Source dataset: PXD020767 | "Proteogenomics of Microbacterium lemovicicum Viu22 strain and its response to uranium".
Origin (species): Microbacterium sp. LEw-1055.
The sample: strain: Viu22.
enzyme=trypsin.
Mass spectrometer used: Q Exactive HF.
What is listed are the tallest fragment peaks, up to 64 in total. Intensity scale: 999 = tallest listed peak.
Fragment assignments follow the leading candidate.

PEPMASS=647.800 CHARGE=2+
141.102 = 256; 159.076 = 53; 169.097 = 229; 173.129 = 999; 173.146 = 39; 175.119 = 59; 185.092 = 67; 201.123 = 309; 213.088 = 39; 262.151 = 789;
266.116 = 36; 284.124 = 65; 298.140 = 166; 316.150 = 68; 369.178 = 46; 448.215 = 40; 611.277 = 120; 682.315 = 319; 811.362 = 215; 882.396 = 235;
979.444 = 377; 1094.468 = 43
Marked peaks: 175.119 [y(1)], 262.151 [y(2)], 448.215 [y(4)], 611.277 [y(5)], 682.315 [y(6)], 811.362 [y(7)], 882.396 [y(8)], 979.444 [y(9)], 1094.468 [y(10)], 201.123 [b(2)], 316.150 [b(3)], 298.140 [b(3)-H2O], 173.129 [a(2)], 141.102 [int(PA-CO)], 169.097 [int(PA)], 185.092 [int(DP-CO)], 213.088 [int(DP)], 284.124 [int(DPA)], 369.178 [int(PAEA)]
Likeliest peptide: SLDPAEAYADSR
Chance of being right: 99%
Elemental formula: C54H83N15O22; Matched intensity: 97%; Bonds covered: 9 of 11; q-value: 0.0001; Measured neutral mass: 1293.585 Da; Residues whose order the peaks leave open: S1-L2, A9-D10